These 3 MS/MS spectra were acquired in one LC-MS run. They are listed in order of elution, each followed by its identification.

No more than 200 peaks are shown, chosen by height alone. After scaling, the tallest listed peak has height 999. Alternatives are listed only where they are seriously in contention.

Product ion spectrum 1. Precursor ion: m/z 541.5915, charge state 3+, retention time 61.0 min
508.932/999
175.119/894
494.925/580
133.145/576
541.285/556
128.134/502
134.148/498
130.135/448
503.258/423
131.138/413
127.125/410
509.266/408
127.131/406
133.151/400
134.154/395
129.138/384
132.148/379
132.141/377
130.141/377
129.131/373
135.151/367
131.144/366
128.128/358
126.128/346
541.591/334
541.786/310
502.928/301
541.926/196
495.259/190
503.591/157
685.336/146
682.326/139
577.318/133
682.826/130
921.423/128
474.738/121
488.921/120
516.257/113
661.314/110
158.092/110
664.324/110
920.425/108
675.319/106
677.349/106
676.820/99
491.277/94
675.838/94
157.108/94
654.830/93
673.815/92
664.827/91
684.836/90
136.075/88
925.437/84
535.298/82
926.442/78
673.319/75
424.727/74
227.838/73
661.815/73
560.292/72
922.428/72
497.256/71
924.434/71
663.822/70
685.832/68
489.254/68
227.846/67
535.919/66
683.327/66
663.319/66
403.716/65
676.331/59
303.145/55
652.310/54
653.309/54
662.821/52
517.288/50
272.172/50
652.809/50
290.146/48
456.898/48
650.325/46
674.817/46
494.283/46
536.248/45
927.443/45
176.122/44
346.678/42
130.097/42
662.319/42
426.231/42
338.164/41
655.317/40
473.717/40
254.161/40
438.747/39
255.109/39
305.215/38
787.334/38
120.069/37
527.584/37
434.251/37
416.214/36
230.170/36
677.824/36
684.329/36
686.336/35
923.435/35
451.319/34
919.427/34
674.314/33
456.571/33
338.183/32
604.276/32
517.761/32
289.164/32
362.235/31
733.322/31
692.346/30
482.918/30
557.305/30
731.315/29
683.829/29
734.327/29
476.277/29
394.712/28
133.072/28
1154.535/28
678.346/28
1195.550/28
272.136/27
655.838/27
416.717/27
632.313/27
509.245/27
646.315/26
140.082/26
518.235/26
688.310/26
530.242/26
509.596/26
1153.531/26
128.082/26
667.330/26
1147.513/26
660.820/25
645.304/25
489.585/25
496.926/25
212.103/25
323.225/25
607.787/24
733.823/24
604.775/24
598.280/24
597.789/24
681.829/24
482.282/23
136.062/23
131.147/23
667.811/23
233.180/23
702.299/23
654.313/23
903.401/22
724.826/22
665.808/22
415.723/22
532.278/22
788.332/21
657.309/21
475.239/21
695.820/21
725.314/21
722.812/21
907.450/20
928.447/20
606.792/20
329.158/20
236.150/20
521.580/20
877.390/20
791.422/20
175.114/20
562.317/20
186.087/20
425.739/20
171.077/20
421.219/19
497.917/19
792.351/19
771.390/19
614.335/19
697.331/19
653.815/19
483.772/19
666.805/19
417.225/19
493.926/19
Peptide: [TMTpro]-GEADRDT[Phospho]YRR
Estimated confidence: 99%
Other contenders: none
Matched peaks:
tag reporter 126.128
tag reporter 127.125
tag reporter 127.131
tag reporter 128.128
tag reporter 128.134
tag reporter 129.131
tag reporter 129.138
tag reporter 130.135
tag reporter 130.141
tag reporter 131.138
tag reporter 131.144
tag reporter 131.147
tag reporter 132.141
tag reporter 132.148
tag reporter 133.145
tag reporter 133.151
tag reporter 134.148
tag reporter 134.154
tag reporter 135.151
Y immonium 136.075
y1-H2O 157.108
y1-NH3 158.092
y1 175.119
y1 isotope 176.122
y4-H3PO4 2+ 289.164
tag ion 305.215
y5-H3PO4 2+ 346.678
b1 362.235
b5 2+ 417.225
y6-H3PO4 2+ 424.727
y6 2+ 473.717
b6 2+ 474.738
b6 2+ isotope 475.239
b2 491.277
y3 494.283
prec-H3PO4 3+ 508.932
prec-H3PO4 3+ isotope 509.266
prec-H3PO4 3+ 2nd isotope 509.596
b7-H3PO4 2+ 516.257
y8-H3PO4 2+ 517.761
prec-NH3 3+ 535.919
prec 3+ 541.591
prec 3+ isotope 541.926
b3 562.317
y4-H3PO4 577.318
b8-H3PO4 2+ 597.789
b9-H3PO4 2+ 675.838
y5-H3PO4 692.346
b9 2+ 724.826

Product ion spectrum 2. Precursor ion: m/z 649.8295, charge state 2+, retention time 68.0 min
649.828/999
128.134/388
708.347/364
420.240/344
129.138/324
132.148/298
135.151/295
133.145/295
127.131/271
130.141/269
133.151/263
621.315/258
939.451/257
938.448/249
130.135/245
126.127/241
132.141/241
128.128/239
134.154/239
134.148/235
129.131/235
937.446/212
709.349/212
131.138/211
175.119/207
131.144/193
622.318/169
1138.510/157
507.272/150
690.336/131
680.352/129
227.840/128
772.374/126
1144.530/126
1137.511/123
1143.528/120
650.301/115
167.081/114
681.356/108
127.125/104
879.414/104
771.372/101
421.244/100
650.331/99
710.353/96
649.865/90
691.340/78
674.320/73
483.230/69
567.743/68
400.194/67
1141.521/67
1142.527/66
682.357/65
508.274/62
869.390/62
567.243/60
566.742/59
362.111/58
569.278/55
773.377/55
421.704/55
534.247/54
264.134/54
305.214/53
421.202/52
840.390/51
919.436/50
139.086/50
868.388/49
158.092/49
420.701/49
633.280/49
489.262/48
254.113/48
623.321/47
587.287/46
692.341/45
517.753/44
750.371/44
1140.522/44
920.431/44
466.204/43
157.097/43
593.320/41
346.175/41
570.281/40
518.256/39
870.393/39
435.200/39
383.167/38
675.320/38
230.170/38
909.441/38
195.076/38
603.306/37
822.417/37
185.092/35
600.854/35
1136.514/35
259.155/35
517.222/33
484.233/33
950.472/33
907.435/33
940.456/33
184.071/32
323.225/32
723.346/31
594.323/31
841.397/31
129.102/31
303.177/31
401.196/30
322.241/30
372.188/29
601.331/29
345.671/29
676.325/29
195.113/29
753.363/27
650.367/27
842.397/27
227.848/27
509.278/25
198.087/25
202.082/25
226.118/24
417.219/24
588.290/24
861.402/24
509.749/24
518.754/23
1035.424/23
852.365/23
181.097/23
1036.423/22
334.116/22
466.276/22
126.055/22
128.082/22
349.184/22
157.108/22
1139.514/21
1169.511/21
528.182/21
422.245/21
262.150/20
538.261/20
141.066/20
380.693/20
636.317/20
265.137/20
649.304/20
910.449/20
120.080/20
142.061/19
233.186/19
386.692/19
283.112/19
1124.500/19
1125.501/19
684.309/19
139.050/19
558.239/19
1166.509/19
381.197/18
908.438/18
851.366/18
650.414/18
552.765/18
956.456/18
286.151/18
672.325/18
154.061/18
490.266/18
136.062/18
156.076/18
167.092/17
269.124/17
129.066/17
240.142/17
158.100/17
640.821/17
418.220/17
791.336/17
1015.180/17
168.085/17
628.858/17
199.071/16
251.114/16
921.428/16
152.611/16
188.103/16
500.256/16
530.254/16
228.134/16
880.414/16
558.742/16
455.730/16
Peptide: [TMTpro]-DESSVQSSR
Estimated confidence: 90%
Other contenders: none
Matched peaks:
tag reporter 126.127
tag reporter 127.125
tag reporter 127.131
tag reporter 128.128
tag reporter 128.134
tag reporter 129.131
tag reporter 129.138
tag reporter 130.135
tag reporter 130.141
tag reporter 131.138
tag reporter 131.144
tag reporter 132.141
tag reporter 132.148
tag reporter 133.145
tag reporter 133.151
tag reporter 134.148
tag reporter 134.154
tag reporter 135.151
y1-H2O 157.108
y1-NH3 158.092
y1 175.119
y2 262.150
tag ion 305.214
y3 349.184
b1 420.240
b1 isotope 421.244
b1 2nd isotope 422.245
b3 636.317
prec-H2O 2+ 640.821
prec 2+ 649.828
prec 2+ isotope 650.331
b4 723.346
y7 750.371
b5 822.417
y8-H2O 861.402
y8 879.414
y8 isotope 880.414
b6 950.472

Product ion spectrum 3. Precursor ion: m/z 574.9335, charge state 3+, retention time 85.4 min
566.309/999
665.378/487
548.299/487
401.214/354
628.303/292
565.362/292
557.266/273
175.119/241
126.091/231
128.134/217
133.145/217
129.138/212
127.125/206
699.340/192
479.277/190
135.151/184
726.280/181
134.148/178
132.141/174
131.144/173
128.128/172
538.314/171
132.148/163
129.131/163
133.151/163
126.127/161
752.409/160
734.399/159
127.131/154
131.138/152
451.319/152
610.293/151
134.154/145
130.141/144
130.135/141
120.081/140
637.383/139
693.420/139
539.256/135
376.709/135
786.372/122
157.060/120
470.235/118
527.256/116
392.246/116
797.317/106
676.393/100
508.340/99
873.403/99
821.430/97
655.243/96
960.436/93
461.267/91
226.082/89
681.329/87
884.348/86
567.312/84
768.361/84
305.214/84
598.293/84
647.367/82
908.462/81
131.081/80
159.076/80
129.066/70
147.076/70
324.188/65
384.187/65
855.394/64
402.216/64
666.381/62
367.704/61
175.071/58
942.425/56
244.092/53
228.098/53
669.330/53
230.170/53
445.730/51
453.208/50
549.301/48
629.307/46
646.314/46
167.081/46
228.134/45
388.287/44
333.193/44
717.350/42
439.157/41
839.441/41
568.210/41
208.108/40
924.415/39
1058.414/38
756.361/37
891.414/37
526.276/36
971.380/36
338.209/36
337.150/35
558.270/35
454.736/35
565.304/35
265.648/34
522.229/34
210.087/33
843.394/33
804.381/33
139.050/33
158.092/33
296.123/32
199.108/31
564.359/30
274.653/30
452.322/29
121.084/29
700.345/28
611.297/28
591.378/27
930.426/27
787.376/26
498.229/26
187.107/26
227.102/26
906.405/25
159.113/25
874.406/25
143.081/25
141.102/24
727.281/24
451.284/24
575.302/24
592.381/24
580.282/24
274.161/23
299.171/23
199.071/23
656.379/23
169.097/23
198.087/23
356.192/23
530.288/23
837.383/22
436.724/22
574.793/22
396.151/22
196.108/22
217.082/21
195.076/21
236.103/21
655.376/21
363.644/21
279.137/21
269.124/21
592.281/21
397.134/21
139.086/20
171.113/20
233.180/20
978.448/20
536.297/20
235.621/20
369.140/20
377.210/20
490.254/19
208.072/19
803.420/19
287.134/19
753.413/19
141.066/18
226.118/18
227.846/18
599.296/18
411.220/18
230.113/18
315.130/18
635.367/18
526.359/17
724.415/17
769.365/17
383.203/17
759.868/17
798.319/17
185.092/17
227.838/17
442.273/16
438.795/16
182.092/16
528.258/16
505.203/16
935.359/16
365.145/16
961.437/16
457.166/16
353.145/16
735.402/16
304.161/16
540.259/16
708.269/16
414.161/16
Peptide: [TMTpro]-SSSVSSSAASS[Phospho]PER
Estimated confidence: 99%
Other contenders: none
Matched peaks:
tag reporter 126.127
tag reporter 127.125
tag reporter 127.131
tag reporter 128.128
tag reporter 128.134
tag reporter 129.131
tag reporter 129.138
tag reporter 130.135
tag reporter 130.141
int SA-CO 131.081
tag reporter 131.138
tag reporter 131.144
tag reporter 132.141
tag reporter 132.148
tag reporter 133.145
tag reporter 133.151
tag reporter 134.148
tag reporter 134.154
tag reporter 135.151
int SA-H2O 141.066
int AA 143.081
int SS-CO 147.076
int SS-H2O 157.060
y1-NH3 158.092
int SA 159.076
int SV-CO 159.113
int SV-H2O 169.097
int SS 175.071
y1 175.119
int SV 187.107
int PE-CO 199.108
int PE 227.102
int SAA 230.113
y4-H3PO4 2+ 235.621
y5-H3PO4 2+ 279.137
y2-NH3 287.134
y2 304.161
tag ion 305.214
y6 2+ 363.644
y3-H2O 383.203
y3-NH3 384.187
b1 392.246
y3 401.214
y3 isotope 402.216
a2 451.284
b2-H2O 461.267
y4-H3PO4 470.235
b2 479.277
a3 538.314
b3-H2O 548.299
b3-H2O isotope 549.301
y5-H3PO4 557.266
y5-H3PO4 isotope 558.270
b3 566.309
b3 isotope 567.312
y4 568.210
y6-H3PO4 628.303
y6-H3PO4 isotope 629.307
a4 637.383
b4-H2O 647.367
y5 655.243
b4 665.378
b4 isotope 666.381
y7-H3PO4 699.340
y7-H3PO4 isotope 700.345
y6-H2O 708.269
a5 724.415
y6 726.280
y6 isotope 727.281
b5-H2O 734.399
b5-H2O isotope 735.402
b5 752.409
b5 isotope 753.413
y8-H3PO4 786.372
y8-H3PO4 isotope 787.376
y7 797.317
y7 isotope 798.319
b6-H2O 821.430
b6 839.441
y9-H3PO4 873.403
y9-H3PO4 isotope 874.406
y8 884.348
b7-H2O 908.462
y10-H3PO4 960.436
y10-H3PO4 isotope 961.437
y9 971.380
y10 1058.414

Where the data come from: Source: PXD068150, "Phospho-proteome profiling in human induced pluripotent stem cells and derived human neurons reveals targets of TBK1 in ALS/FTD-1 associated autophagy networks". Source organism: Homo sapiens. Cell pellets lysed in guanidine HCl, reduced, alkylated, LysC/trypsin digested, TMTpro 18-plex labelled and pooled; TiO2 phosphopeptide enrichment with flow-through kept; high-pH reversed-phase fractionation; Orbitrap LC-MS/MS with HCD MS2. enzyme=trypsin. Fragmentation was done with HCD.